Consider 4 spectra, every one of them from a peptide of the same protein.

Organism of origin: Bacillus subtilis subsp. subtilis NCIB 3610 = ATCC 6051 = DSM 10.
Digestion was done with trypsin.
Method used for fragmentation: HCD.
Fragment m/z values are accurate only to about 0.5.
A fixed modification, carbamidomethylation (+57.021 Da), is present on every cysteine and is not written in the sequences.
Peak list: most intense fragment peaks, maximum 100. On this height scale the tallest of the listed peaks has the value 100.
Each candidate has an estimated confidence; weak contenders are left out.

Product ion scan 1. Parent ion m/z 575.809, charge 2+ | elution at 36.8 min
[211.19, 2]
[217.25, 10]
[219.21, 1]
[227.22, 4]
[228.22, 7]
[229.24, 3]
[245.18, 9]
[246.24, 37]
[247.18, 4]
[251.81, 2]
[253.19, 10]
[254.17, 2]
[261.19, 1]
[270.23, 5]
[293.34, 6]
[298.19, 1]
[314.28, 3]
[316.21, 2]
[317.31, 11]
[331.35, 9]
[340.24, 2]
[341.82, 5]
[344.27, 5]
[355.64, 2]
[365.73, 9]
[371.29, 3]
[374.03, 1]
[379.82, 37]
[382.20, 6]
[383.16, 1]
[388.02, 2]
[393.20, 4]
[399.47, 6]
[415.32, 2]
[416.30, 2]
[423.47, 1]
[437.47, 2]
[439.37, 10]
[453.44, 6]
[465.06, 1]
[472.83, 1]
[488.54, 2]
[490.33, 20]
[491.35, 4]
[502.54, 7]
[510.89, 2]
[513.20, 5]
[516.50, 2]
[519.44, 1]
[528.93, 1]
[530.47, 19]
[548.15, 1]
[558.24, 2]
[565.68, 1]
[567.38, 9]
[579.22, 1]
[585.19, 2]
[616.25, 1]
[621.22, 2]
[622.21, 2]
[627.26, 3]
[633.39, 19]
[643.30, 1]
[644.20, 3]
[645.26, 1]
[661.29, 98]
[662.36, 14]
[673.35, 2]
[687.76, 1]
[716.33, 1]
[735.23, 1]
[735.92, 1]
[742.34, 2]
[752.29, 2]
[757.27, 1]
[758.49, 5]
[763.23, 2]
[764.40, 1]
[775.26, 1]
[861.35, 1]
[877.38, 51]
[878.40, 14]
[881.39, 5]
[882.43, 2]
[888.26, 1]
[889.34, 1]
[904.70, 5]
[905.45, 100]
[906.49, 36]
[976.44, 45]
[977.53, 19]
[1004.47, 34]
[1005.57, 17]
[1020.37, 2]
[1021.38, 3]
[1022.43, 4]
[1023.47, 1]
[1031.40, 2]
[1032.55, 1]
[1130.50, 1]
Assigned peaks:
246.24 y2
393.20 y3
490.33 y4
881.39 y7
270.23 b2
530.47 b4
661.29 b5
331.35 b5^2+
758.49 b6
379.82 b6^2+
905.45 b7
1004.47 b8
228.22 y2-18
253.19 b2-17
382.20 b3-17
513.20 b4-17
371.29 a3
633.39 a5
383.16 b3-17 M+1
491.35 y4 M+1
662.36 b5 M+1
882.43 y7 M+1
906.49 b7 M+1
1005.57 b8 M+1
Potential peptides:
1. LREMMPFVK (high)

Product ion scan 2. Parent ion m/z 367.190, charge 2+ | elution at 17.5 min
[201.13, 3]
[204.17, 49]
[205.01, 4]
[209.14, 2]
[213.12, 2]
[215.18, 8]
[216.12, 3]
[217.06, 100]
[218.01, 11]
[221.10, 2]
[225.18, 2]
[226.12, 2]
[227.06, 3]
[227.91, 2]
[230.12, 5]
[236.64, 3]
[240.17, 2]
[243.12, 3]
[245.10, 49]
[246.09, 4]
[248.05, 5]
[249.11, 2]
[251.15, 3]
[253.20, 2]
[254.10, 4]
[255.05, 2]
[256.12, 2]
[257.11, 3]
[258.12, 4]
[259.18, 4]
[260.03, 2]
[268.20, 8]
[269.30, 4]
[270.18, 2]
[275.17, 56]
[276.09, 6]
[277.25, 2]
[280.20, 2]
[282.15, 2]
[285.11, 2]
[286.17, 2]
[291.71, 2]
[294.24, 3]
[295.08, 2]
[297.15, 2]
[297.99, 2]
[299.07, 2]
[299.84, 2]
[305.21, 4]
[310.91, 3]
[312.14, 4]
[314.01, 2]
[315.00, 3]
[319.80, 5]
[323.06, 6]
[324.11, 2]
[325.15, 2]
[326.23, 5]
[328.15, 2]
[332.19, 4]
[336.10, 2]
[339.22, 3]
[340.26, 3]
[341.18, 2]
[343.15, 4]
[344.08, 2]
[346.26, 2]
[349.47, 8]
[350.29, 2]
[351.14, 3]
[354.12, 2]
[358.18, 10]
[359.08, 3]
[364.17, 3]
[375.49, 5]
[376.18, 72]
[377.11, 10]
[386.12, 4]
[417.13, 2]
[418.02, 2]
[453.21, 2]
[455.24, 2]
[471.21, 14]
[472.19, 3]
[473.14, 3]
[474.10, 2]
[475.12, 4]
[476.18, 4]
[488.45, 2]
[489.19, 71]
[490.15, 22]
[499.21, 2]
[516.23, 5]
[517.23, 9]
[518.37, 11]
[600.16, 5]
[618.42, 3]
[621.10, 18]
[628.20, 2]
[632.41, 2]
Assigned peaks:
204.17 y2
275.17 y3
376.18 y4
489.19 y5
245.10 b2
471.21 y5-18
227.06 b2-18
217.06 a2
377.11 y4 M+1
490.15 y5 M+1
Potential peptides:
1. DELTAGK (high)

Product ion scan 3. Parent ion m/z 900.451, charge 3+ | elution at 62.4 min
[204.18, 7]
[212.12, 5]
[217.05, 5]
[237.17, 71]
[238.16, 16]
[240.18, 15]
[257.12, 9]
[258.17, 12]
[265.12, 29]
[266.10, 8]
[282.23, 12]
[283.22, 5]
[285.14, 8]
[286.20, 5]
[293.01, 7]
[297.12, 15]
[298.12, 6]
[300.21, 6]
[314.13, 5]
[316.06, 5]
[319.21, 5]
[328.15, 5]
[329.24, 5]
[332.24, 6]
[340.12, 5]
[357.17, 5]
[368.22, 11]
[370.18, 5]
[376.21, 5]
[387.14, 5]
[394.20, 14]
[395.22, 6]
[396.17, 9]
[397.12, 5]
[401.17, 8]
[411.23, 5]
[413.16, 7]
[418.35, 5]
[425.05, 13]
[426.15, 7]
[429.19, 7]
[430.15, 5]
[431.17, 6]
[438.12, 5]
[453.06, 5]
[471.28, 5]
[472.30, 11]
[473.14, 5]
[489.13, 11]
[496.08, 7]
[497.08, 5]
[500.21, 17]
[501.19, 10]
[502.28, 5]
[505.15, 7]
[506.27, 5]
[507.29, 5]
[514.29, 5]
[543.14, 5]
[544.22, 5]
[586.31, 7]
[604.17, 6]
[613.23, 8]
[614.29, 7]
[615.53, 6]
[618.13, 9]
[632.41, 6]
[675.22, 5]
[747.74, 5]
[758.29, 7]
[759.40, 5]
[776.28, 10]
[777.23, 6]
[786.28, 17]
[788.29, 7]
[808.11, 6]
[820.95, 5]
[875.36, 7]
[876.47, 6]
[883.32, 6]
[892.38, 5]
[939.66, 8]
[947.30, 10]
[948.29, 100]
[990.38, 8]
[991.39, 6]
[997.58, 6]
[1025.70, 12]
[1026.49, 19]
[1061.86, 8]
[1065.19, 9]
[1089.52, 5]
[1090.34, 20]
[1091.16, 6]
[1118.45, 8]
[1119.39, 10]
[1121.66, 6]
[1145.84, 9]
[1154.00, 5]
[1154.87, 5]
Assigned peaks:
489.13 y4
675.22 y6
776.28 y7
990.38 y9
1118.45 y10
947.30 y17^2+
1025.70 y19^2+
1089.52 y21^2+
265.12 b2
394.20 b3
401.17 y3-17
472.30 y4-17
237.17 a2
618.13 y5 or b12^2+
777.23 y7 M+1
Potential peptides:
1. TYEQGAGVPALFAIYQDVTGEARDK (high)

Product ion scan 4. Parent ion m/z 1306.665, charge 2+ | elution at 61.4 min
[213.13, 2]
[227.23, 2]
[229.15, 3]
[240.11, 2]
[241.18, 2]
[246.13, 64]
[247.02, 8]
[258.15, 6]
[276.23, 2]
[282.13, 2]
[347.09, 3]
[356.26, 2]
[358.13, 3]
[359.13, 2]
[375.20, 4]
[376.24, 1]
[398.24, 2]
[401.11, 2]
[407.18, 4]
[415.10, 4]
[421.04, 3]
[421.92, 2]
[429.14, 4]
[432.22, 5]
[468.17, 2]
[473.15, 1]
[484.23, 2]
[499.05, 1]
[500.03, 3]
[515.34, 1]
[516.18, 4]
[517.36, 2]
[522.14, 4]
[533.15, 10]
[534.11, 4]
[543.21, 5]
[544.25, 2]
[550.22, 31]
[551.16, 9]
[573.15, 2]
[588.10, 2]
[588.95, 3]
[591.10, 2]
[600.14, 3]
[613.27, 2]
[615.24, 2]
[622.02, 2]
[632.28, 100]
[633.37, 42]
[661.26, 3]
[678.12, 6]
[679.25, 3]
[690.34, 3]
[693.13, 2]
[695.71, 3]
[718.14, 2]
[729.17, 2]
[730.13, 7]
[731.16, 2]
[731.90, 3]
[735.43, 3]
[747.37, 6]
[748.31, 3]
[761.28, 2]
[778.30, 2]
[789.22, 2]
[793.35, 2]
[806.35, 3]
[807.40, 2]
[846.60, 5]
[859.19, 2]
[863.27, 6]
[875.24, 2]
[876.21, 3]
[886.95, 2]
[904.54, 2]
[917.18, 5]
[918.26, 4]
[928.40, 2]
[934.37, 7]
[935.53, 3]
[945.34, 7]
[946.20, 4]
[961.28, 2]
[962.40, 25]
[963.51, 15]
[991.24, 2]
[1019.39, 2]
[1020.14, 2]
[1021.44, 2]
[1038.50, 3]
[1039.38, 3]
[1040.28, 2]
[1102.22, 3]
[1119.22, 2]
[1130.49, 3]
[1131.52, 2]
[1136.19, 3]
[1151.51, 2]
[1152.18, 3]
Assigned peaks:
246.13 y2
375.20 y3
432.22 y4
632.28 y6
747.37 y7
1038.50 y9
258.15 b2
550.22 b4
735.43 b6
806.35 b7
863.27 b8
962.40 b9
1130.49 b11
229.15 y2-17
358.13 y3-17
516.18 y5-17
615.24 y6-17
241.18 b2-17
661.26 b5-17
945.34 b9-17
522.14 a4
778.30 a7
934.37 a9
533.15 b4-17 or y5
376.24 y3 M+1
551.16 b4 M+1
633.37 y6 M+1
748.31 y7 M+1
946.20 b9-17 M+1
963.51 b9 M+1
1131.52 b11 M+1
Potential peptides:
1. RTYEQGAGVPALFAIYQDVTGEAR (high)

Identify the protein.
Ketol-acid reductoisomerase (NADP(+)) (ilvC, P37253).

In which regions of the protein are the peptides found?
DELTAGK (95-101), RTYEQGAGVPALFAIYQDVTGEAR (138-161), TYEQGAGVPALFAIYQDVTGEARDK (139-163), LREMMPFVK (320-328).

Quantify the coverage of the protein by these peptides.
12%, that is 42 of 342 residues.